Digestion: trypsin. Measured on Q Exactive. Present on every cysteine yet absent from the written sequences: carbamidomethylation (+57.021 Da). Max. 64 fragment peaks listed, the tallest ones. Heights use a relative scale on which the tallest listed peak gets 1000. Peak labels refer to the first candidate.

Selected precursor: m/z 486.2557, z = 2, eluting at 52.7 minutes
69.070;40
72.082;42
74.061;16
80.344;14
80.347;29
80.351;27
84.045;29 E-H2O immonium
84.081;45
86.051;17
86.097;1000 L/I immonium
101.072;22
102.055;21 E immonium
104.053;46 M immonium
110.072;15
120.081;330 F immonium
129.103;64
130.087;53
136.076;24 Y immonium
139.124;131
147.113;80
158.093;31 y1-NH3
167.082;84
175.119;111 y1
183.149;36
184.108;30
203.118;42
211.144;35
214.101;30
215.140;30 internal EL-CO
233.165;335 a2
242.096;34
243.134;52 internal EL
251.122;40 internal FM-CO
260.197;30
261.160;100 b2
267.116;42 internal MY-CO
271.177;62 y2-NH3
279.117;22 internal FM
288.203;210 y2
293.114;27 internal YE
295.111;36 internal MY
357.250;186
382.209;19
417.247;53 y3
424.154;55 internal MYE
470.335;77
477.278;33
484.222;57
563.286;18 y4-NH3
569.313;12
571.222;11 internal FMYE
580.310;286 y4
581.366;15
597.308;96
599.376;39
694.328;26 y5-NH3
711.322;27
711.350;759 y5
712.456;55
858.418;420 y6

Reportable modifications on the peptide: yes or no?
None to report.

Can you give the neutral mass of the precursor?
970.497 Da [(m/z − 1.00728) × 2].

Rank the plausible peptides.
IFMYELR
Match confidence: confident
Another precursor seems to contribute: QMLELPLK [z=2] - 147.11 is y1, 260.20 is y2, 357.25 is y3, 470.34 is y4, 599.38 is y5, 712.46 is y6